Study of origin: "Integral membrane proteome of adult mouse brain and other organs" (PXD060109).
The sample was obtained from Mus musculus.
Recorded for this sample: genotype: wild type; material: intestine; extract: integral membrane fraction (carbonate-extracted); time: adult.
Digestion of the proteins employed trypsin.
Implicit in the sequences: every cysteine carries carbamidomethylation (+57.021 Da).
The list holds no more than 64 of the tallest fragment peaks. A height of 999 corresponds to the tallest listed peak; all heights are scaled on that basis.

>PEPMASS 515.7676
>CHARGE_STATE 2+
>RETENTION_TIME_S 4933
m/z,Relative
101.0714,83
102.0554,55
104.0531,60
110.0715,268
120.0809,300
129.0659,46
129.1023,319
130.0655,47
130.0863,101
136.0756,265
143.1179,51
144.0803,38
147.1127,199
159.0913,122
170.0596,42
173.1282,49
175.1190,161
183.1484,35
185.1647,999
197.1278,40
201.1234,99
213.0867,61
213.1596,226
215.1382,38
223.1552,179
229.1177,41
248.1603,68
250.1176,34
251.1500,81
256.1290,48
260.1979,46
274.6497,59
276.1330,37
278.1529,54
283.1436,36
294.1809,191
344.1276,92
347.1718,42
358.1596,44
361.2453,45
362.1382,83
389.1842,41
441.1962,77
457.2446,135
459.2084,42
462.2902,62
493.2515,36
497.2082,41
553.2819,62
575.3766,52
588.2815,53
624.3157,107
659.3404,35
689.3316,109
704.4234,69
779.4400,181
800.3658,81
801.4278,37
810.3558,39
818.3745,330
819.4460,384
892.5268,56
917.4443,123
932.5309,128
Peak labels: imm E (102.06), imm M (104.05), imm F (120.08), y1-H2O (129.10), y1-NH3 (130.09), imm Y (136.08), y1 (147.11), a2 (185.16), int(VE-CO) (201.12), b2 (213.16), int(VE) (229.12), y2 (294.18), int(ETM-H2O) (344.13), int(ETM) (362.14), y3 (457.24), y4 (588.28), y5 (689.33), y6-H2O (800.37), y6 (818.37), y7 (917.44)
Interpretation: LVETMYFK [0.99]
Modified residues: none | Calculated monoisotopic mass: 1029.5205 Da | Cleavages seen: 7 of 7 | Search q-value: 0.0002 | Observed mass: 1029.521 Da | Stretches of unproven order: none
Further peaks fit a co-eluting peptide: VLDELTLTK (2+, m/z 516.30): y2 (248.16), y3 (361.25), y4 (462.29), y5 (575.38), y6 (704.42), y7 (819.45), y8 (932.53)